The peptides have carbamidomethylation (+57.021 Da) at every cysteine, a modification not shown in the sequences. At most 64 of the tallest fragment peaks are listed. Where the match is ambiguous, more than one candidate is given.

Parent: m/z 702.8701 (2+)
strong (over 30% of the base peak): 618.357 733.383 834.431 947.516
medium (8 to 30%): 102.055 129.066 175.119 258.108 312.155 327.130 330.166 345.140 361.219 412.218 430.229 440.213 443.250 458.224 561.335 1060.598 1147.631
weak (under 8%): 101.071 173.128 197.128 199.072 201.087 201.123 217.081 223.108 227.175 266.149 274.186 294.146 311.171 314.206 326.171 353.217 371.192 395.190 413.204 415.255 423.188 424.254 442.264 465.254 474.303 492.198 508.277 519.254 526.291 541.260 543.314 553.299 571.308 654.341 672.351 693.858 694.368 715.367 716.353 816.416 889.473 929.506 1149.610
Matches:
1. GAESLLTN[Deamidated]GSISVR	99%
Modifications: deamidation on N8 | Error: +0.0 ppm | Share of listed intensity explained: 84% | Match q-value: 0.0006 | Observed mass: 1403.726 Da | Residues whose order the peaks leave open: G1-A2
Fragment annotation:
834.431 y8
947.516 y9
733.383 y7
618.357 y6
129.066 b2
440.213 b5-18
430.229 a5
458.224 b5
345.140 b4
330.166 ESL internal
327.130 b4-18
312.155 ESL-18 internal
361.219 y3
102.055 immonium E
258.108 b3
561.335 y5
175.119 y1
1147.631 y11
1060.598 y10
443.250 ESLL internal
201.123 SL internal
217.081 ES internal
101.071 a2
929.506 y9-18
553.299 b6-18
543.314 a6
571.308 b6
816.416 y8-18
201.087 AE internal
199.072 ES-18 internal
173.128 SL-28 internal
693.858 parent-18^2
716.353 y7-17
654.341 b7-18
274.186 y2
474.303 y4
672.351 b7
314.206 SLL internal
227.175 LL internal
465.254 y9-18^2
415.255 SLLT internal
715.367 y7-18

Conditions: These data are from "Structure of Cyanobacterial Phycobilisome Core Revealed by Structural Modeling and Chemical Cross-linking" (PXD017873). Source species: Synechocystis sp. PCC 6803 substr. GT-S. Sample conditions: treatment: BS3 chemical cross-linking. Protein cleavage by trypsin. The mass spectrometer used for acquisition was Q Exactive HF.